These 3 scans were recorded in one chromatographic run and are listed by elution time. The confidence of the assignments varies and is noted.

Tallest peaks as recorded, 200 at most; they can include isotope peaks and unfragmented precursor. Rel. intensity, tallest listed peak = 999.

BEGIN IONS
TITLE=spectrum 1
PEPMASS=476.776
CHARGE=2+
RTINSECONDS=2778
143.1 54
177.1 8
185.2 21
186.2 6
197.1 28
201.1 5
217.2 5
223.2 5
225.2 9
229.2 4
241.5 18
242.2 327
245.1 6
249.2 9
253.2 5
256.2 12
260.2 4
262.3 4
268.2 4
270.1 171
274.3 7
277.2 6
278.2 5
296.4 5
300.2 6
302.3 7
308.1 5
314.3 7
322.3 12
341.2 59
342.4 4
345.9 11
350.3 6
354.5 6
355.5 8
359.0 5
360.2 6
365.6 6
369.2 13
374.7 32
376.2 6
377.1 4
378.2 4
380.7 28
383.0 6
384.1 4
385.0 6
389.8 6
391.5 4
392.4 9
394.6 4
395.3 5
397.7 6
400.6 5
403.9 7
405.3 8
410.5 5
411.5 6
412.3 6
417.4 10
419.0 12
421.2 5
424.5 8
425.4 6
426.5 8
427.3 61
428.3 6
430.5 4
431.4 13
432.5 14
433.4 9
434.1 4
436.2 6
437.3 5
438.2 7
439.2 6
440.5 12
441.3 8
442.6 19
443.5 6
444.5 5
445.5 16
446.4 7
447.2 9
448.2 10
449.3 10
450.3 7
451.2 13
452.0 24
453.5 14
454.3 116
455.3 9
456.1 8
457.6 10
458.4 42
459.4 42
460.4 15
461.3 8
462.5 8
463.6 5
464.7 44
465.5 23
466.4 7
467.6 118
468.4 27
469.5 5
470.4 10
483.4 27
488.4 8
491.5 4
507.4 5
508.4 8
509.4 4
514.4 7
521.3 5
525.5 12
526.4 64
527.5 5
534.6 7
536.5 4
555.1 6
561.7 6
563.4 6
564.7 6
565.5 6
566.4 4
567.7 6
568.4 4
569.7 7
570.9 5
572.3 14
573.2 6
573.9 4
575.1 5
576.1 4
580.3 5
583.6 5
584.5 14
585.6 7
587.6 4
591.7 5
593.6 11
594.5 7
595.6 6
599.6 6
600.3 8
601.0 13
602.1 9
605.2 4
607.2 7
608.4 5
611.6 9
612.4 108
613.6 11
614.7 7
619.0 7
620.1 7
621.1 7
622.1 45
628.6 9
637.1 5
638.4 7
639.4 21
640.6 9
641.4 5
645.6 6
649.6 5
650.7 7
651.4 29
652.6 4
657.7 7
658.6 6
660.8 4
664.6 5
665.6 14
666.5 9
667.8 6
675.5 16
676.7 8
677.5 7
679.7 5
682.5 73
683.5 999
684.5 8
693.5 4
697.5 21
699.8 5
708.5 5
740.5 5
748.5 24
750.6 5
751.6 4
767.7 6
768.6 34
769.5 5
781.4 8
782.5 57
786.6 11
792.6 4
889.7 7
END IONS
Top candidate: unidentified

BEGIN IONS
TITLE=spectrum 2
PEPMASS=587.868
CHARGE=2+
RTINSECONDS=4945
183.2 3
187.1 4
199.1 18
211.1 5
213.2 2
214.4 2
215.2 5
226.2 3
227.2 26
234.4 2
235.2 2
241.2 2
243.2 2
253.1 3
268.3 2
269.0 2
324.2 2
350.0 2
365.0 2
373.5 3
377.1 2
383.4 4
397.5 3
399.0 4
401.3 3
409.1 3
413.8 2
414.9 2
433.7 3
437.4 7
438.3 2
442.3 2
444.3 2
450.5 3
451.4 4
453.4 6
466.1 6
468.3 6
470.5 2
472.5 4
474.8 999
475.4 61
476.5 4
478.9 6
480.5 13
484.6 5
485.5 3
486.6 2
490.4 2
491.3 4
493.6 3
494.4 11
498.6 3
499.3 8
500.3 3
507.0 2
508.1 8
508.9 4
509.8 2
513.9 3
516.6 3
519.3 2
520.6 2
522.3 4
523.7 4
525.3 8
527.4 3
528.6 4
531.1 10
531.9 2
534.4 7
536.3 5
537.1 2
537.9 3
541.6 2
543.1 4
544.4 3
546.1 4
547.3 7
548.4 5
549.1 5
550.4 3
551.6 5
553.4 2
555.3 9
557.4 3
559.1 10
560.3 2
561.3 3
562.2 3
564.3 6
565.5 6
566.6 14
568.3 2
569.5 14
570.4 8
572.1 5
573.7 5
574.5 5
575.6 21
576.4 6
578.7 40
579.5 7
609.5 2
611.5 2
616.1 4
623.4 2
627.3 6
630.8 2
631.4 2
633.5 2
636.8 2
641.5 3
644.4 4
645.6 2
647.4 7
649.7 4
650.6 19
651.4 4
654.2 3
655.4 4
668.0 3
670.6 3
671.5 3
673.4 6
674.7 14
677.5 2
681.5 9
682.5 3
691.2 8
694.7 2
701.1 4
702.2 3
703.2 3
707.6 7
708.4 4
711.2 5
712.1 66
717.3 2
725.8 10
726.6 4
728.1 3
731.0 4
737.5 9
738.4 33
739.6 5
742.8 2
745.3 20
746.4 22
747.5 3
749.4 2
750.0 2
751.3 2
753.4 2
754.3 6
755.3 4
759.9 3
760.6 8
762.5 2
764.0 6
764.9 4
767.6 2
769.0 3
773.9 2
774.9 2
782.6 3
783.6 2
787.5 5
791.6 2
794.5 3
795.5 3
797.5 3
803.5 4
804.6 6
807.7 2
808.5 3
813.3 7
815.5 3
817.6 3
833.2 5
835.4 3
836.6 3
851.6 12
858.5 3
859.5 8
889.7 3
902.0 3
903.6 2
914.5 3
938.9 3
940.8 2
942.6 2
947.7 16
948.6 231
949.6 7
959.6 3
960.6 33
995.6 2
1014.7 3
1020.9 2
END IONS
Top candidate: IIPLGGVGEIAK(+8.01)
How sure: strong, 90%
Modified residues: a heavy SILAC label on K12
Calculated mass: 1173.7213 Da
Share of listed intensity explained: 55%
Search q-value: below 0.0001
Fragment ions: 227.2 = b2+; 474.8 = y10++; 738.4 = y8+; 739.6 = y8+ 13C; 948.6 = y10+; 949.6 = y10+ 13C

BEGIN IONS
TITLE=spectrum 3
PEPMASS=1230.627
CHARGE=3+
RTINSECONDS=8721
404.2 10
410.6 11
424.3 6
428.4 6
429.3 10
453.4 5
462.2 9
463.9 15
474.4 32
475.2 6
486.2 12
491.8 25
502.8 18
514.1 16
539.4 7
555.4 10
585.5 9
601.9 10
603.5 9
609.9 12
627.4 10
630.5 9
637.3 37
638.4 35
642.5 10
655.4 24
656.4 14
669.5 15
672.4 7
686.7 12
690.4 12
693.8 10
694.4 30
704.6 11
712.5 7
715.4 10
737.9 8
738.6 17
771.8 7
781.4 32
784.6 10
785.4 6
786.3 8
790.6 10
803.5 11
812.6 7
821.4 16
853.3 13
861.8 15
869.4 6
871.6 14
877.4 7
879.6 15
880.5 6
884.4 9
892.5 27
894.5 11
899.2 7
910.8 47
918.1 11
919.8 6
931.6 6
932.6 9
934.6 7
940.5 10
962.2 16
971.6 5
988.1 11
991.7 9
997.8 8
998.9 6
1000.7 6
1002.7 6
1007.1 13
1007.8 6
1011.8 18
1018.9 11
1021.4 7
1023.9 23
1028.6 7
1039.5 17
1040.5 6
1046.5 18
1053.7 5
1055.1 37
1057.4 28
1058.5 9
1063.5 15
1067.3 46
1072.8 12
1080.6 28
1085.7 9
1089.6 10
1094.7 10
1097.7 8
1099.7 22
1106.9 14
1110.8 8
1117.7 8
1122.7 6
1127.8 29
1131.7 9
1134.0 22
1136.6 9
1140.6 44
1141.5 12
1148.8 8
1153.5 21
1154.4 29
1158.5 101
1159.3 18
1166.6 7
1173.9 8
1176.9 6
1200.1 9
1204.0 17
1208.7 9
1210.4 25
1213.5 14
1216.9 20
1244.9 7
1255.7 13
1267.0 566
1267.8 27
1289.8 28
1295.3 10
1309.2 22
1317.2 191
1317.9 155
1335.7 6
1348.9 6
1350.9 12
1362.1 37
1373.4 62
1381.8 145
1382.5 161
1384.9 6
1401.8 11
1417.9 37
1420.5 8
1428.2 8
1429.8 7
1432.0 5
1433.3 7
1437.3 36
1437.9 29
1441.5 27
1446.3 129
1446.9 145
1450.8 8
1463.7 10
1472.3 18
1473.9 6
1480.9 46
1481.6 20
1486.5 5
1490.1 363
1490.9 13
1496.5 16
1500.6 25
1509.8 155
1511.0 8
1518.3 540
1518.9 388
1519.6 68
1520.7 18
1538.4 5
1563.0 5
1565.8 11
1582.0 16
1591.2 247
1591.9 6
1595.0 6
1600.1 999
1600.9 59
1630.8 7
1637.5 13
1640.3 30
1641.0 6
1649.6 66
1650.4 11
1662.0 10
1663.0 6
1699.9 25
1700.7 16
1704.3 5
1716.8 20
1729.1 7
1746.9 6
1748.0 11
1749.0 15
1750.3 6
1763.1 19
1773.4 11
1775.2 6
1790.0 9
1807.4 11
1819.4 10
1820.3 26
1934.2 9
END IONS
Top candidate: GAYTVYGSEETPEFLLLASGSEVSLAVEAAK(+8.01)DLEK(+8.01)
How sure: strong, 90%
Modified residues: a heavy SILAC label on K31 and a heavy SILAC label on K35
Calculated mass: 3688.8582 Da
Share of listed intensity explained: 57%
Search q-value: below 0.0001
Fragment ions: 474.4 = b5-H2O+; 475.2 = b5-H2O+ 13C; 637.3 = b6-H2O+; 655.4 = b6+; 694.4 = b7-H2O+; 781.4 = b8-H2O+; 910.8 = y18++; 1023.9 = y20++; 1057.4 = b10+; 1058.5 = b10+ 13C; 1140.6 = b11-H2O+; 1141.5 = b11-H2O+ 13C; 1153.5 = y22++; 1158.5 = b11+; 1267.0 = y24++; 1289.8 = y12+; 1317.2 = y25++; 1381.8 = y26++; 1437.3 = y27-H2O++; 1446.3 = y27++; 1480.9 = y28-H2O++; 1490.1 = y28++; 1509.8 = y29-NH3++ or y29-H2O++; 1518.3 = y29++; 1591.2 = y30-H2O++ or y30-NH3++; 1600.1 = y30++; 1640.3 = y31-H2O++; 1649.6 = y31++; 1699.9 = y32++

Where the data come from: The analysed material came from Staphylococcus aureus subsp. aureus str. Newman. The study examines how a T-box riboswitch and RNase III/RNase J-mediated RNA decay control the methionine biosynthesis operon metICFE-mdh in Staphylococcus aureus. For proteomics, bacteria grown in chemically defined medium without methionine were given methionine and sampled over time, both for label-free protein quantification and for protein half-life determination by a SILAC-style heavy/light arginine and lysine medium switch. The digestion used trypsin. MS/MS fragmentation: CID. The fragment scans are low resolution (about ±0.5 m/z).